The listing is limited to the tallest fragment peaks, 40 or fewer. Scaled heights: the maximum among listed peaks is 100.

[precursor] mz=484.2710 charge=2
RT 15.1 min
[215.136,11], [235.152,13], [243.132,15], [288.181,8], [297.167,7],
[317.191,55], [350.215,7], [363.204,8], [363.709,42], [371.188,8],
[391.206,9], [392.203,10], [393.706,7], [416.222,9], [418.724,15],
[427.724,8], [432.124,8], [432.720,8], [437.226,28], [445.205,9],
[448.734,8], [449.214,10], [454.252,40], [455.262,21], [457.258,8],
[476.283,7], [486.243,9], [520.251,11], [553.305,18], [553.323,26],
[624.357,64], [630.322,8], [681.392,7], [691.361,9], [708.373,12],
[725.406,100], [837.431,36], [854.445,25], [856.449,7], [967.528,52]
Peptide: LETAVHAAR
Conf.: 99%
Close rivals: -
Mods: none
Molecular formula: C41H70N14O13
Calculated monoisotopic mass: 966.5247 Da
Intensity explained: 65%
Bond coverage: 6 of 8
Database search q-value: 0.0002
From protein: Host cell attachment protein (CCNA_02604, A0A0H3CAZ2)
Observed mass: 966.527 Da
Specificity: one end was not made by the enzyme
Peak assignments:
  215.136 a2
  243.132 b2
  317.191 y3
  363.204 y7++
  418.724 y8-H2O++
  427.724 y8++
  437.226 y4-NH3
  454.252 y4
  553.323 y5
  624.357 y6
  708.373 y7-NH3
  725.406 y7
  837.431 y8-NH3
  854.445 y8
  967.528 prec

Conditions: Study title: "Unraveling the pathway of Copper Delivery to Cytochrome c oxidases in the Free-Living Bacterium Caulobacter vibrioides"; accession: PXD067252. The biological material was derived from Caulobacter vibrioides NA1000. Conditions of this sample: strain: NA1000; material: whole cells. Enzymatic digestion was performed using trypsin. The instrument used was timsTOF Pro.